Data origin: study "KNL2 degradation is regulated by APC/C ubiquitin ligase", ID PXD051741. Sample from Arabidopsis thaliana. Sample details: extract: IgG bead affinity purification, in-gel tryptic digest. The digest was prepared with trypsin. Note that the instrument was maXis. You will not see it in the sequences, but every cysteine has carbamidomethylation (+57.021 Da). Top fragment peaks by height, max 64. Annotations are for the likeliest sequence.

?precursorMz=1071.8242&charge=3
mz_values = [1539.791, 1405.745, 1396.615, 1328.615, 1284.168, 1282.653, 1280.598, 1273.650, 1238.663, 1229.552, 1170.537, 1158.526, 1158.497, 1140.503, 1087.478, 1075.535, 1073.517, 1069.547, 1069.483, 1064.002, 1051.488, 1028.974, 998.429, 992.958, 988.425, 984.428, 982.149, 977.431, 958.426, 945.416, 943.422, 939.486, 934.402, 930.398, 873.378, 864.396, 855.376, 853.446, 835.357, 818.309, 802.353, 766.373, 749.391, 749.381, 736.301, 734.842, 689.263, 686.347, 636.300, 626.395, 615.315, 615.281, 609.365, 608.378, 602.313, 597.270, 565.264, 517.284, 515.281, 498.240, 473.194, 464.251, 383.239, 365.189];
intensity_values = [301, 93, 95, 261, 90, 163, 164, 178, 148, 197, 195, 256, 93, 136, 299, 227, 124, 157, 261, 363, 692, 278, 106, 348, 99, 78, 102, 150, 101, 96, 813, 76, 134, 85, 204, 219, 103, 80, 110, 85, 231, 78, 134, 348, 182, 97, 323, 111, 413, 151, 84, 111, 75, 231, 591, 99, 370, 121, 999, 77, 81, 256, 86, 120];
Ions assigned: y(3) at 365.19; y(5) at 565.26; y(6) at 636.30; y(7) at 749.39; y(10) at 1051.49; y(16)^2 at 864.40; y(18)^2 at 943.42; y(19)^2 at 992.96; y(21)^2 at 1064.00; b(4) at 473.19; b(6) at 689.26; b(7) at 802.35; b(8) at 873.38; b(9) at 988.43; b(10) at 1087.48; b(11) at 1158.53; b(12) at 1229.55; b(13) at 1328.62; y(9)-NH3 at 977.43; y(18)-H2O^2 at 934.40; y(19)-NH3^2 at 984.43; b(8)-H2O at 855.38; b(10)-H2O at 1069.48; b(11)-H2O at 1140.50
Best candidate: EVEDSELADVAAVSAGNNYEVGNMIAEAM[+15.9949]AK
ID confidence: almost certain
Formula: C133H213N35O53S2; Calculated mass: 3212.4489 Da; Precursor mass error: +0.6 ppm; Matched intensity: 48%; Bonds covered: 15 of 30